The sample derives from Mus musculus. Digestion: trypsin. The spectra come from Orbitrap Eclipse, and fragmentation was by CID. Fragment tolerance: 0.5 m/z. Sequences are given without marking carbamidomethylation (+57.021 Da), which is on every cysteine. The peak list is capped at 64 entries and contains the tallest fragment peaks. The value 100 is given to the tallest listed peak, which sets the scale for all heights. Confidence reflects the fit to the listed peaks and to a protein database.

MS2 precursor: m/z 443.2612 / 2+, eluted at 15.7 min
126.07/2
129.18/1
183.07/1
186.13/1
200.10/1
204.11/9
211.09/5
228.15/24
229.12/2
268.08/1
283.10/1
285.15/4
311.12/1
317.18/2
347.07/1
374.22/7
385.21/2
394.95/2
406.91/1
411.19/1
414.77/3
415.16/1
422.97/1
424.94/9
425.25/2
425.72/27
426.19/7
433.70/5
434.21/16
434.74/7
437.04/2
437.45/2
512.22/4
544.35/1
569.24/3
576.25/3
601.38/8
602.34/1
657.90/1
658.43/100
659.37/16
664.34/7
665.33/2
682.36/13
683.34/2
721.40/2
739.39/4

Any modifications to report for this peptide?
No, none to report.

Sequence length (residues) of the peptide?
9 residues in total.

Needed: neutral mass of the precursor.
Mass (neutral) 884.508 Da, computed as (m/z − 1.00728) × 2.

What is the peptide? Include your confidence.
QVKPAASGK (90%)

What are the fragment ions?
204.11	y2+
211.09	b2-NH3+
228.15	b2+
425.25	a4+
434.21	prec-H2O++
512.22	y6-H2O+
658.43	y7+
659.37	y7+ M+1
664.34	b7-H2O+
682.36	b7+
683.34	b7+ M+1
739.39	b8+

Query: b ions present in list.
b2, b7 and b8.